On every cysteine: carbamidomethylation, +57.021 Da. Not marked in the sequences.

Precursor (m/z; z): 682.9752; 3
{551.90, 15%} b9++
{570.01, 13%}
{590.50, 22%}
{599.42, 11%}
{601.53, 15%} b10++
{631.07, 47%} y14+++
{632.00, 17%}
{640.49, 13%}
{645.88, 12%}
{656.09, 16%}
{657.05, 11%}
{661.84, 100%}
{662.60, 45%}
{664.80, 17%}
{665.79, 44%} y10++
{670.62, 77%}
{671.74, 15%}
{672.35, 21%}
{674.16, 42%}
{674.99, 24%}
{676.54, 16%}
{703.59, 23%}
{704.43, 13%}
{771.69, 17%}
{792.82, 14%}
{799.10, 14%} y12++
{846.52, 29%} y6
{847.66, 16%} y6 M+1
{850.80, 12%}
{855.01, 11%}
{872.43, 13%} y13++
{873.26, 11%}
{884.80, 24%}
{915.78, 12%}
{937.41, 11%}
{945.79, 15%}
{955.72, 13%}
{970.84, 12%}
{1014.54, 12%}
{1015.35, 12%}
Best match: GVM[+15.9949]FHEM[+15.9949]THVWQWNGR [0.90]
Mods: oxidation on M3 and oxidation on M7 | Molecular formula: C91H127N27O24S2 | Calculated monoisotopic mass: 2045.8989 Da | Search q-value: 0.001 | Neutral mass: 2045.904 Da | Order not fixed by the main ion series: G1-V2, H5-E6, M7-H9, W11-R16

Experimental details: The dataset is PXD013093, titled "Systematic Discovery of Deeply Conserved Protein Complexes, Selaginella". Biological source: Selaginella moellendorffii. Experimental condition: run type: fraction series; material: green tissue; extract: native protein extract, size exclusion chromatography; fraction: SEC fraction 30. Protease: trypsin. Recorded on Orbitrap Fusion Lumos. MS2 resolution: low (0.5 m/z tolerance).